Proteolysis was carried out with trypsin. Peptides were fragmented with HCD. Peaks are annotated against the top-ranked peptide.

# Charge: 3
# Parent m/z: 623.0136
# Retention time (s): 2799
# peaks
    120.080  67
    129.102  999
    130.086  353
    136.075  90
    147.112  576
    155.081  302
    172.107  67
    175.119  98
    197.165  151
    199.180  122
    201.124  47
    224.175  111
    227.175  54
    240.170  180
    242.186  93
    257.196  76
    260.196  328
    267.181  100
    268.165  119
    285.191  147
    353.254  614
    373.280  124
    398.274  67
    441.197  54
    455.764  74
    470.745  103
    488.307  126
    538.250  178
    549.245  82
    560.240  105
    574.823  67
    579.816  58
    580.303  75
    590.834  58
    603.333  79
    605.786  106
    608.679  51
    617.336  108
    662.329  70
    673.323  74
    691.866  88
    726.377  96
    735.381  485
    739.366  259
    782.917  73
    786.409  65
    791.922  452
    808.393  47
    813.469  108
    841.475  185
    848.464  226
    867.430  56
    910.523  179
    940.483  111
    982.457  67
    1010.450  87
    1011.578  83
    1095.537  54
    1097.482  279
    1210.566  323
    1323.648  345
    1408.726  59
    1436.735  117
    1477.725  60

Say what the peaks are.
147.112 [y1]; 260.196 [y2]; 373.280 [y3]; 488.307 [y4]; 603.333 [y5]; 813.469 [y7]; 910.523 [y8]; 455.764 [y8²⁺]; 590.834 [y10²⁺]; 691.866 [y12²⁺]; 735.381 [y13²⁺]; 791.922 [y14²⁺]; 848.464 [y15²⁺]; 172.107 [b1]; 285.191 [b2]; 398.274 [b3]; 129.102 [y1-H2O]; 130.086 [y1-NH3]; 242.186 [y2-H2O]; 726.377 [y13-H2O²⁺]; 782.917 [y14-H2O²⁺]; 267.181 [b2-H2O]; 268.165 [b2-NH3]; 940.483 [b8-NH3]; 470.745 [b8-NH3²⁺]; 1477.725 [b13-NH3]; 739.366 [b13-NH3²⁺]; 257.196 [a2]; 617.336 [p-NH3³⁺]; 199.180 [int. LL-CO]; 201.124 [int. LS]; 227.175 [int. LL]; 441.197 [int. PIDD]; 538.250 [int. PPIDD]

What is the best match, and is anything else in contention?
(carb)-KLLSSDRNPPIDDLIK
Certainty: confident, 99%
Alternatives: -